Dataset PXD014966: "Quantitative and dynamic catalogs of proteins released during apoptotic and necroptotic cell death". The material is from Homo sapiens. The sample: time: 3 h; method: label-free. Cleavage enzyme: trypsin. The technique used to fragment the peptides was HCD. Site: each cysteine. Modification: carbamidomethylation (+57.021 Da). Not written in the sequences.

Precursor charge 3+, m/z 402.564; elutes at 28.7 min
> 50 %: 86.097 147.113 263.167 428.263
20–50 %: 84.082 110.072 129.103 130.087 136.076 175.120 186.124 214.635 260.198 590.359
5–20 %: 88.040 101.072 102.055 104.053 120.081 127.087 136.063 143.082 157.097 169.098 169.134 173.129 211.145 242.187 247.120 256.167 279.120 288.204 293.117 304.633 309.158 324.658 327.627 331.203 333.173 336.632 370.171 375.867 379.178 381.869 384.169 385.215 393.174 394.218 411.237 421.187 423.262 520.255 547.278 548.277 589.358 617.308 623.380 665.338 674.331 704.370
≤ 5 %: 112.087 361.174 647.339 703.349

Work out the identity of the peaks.
175.120 y1 | 428.263 y4 | 214.635 y4^2+ | 186.124 b2 | 394.218 b4 | 665.338 b7 | 333.173 b7^2+ | 411.237 y4-NH3 | 169.098 b2-NH3 | 324.658 b7-NH3^2+ | 84.082 imm K-NH3 | 86.097 imm L/I | 88.040 imm D | 110.072 imm H | 112.087 imm R-NH3

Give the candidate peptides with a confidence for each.
KGHAVGDIPGVR
Posterior probability: 0.99
Probably co-isolated: MGPVMDR, 2+, precursor 403.19. Ions: 421.187 y3 | 520.255 y4 | 617.308 y5 | 674.331 y6